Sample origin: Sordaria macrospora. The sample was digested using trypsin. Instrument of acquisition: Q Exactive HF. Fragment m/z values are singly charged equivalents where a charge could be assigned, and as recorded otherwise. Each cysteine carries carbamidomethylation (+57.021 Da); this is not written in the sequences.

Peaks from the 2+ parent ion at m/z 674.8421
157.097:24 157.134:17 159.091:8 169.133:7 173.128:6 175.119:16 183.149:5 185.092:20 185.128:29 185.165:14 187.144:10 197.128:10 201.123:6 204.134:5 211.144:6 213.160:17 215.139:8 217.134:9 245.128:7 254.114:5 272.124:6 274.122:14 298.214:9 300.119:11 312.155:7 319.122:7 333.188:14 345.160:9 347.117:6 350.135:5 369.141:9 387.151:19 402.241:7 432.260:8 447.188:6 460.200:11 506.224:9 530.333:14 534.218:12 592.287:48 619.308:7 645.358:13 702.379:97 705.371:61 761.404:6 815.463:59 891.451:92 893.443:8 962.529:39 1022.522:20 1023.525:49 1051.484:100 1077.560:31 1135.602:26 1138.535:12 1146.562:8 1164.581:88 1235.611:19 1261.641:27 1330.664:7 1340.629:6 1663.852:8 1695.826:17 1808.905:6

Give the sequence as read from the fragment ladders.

A neutral mass of 1347.670 Da follows from the precursor at m/z 674.8421 with charge 2+.

y series, C-terminal end first, starting from the mass of water plus a proton (19.018):
y1 175.119: +156.101 = R
y ion 530.333: +355.214 = residues left unassigned
y ion 645.358: +115.025 = D
y ion 702.379: +57.021 = G
y ion 815.463: +113.084 = L/I
y ion 962.529: +147.066 = F
y ion 1077.560: +115.031 = D
y ion 1164.581: +87.021 = S
y ion 1261.641: +97.060 = P
Last y ion to MH+: 87.04 = S

b series | from N-terminus | start H+ (1.007):
b2 185.092: +184.085 = perhaps P + S (order unknown)
b3 272.124: +87.032 = S
b4 387.151: +115.027 = D
b5 534.218: +147.067 = F

These steps get as far as SPSDFLGD[355.214]R, leaving the gaps open. I and L are not distinguished.

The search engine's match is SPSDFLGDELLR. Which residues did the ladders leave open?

355.214: ELL, 355.211 by calculation
Its calculated mass is 1347.667 Da, and the precursor gives 1347.670.

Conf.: 0.99
Labelled peaks: 175.119 = y1; 530.333 = y4; 645.358 = y5; 702.379 = y6; 815.463 = y7; 962.529 = y8; 1077.560 = y9; 1164.581 = y10; 1261.641 = y11; 185.092 = b2; 272.124 = b3; 387.151 = b4; 534.218 = b5; 254.114 = b3-H2O; 369.141 = b4-H2O; 157.097 = a2; 506.224 = a5; 300.119 = int. PSD; 350.135 = int. SDF; 447.188 = int. PSDF